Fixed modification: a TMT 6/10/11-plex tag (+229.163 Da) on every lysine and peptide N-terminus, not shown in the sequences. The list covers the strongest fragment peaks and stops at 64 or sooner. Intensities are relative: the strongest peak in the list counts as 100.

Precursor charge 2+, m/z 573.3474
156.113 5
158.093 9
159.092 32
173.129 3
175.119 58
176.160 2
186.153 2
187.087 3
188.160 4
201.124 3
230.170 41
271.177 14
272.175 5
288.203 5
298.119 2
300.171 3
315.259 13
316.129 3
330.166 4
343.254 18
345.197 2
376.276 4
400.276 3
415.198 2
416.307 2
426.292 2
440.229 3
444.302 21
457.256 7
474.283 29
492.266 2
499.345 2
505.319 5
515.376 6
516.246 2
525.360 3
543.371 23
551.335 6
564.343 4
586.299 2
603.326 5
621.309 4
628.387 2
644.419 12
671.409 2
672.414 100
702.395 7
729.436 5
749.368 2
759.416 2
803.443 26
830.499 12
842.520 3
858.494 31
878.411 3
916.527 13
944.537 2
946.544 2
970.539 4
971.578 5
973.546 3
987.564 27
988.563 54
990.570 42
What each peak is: [(158.093, "y1-NH3"), (159.092, "immonium W"), (173.129, "TV-CO internal"), (175.119, "y1"), (201.124, "TV internal"), (230.170, "whole tag"), (271.177, "y2-NH3"), (272.175, "WL-CO internal"), (288.203, "y2"), (298.119, "EW-H2O internal"), (300.171, "WL internal"), (315.259, "a1"), (316.129, "EW internal"), (330.166, "TVE internal"), (343.254, "b1"), (415.198, "VEW internal"), (416.307, "a2"), (426.292, "b2-H2O"), (444.302, "b2"), (457.256, "y3-NH3"), (474.283, "y3"), (515.376, "a3"), (516.246, "TVEW internal"), (525.360, "b3-H2O"), (543.371, "b3"), (564.343, "precursor-H2O++"), (586.299, "y4-NH3"), (603.326, "y4"), (644.419, "a4"), (672.414, "b4"), (702.395, "y5"), (803.443, "y6"), (830.499, "a5"), (858.494, "b5"), (971.578, "b6")]
Possible identities:
1) LTVEWLR, very strong, 99%
Mods: only the fixed ones; Formula: C51[13C]4H89N12[15N]O13; Calculated mass: 1144.6807 Da; Explained intensity: 71%; Backbone bonds with an ion: 6 of 6; Protein's organism: Drosophila melanogaster; Order not fixed by the main ion series: none

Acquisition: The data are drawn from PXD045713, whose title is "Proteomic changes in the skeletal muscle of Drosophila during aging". Source species: Drosophila melanogaster. Recorded for this sample: run type: fraction series; strain: w1118; material: thorax (skeletal muscle), male; mixed conditions: age 1 week and 8 weeks; fraction: 8. The proteins had been digested by trypsin. Spectra were recorded on Orbitrap Fusion using HCD fragmentation.